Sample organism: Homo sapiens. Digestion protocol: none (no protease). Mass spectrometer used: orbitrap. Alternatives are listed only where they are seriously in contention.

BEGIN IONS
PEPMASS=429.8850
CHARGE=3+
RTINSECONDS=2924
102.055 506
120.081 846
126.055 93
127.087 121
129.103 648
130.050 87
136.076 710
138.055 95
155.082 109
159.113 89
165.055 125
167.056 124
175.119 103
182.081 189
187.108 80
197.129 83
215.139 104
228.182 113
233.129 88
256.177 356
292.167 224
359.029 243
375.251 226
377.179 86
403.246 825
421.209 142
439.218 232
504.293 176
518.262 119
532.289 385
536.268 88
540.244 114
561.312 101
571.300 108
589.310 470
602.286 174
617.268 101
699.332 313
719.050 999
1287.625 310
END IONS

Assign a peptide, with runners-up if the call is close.
RVFEGPYKEY
Confidence in the match: 99%

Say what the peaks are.
182.081 y1
439.218 y3
602.286 y4
699.332 y5
256.177 b2
403.246 b3
532.289 b4
589.310 b5
421.209 y3-H2O
120.081 b2-NH3++
571.300 b5-H2O
228.182 a2
375.251 a3
504.293 a4
561.312 a5
127.087 internal GP-CO
155.082 internal GP
292.167 internal YK
518.262 internal PYKE
102.055 imm E
136.076 imm Y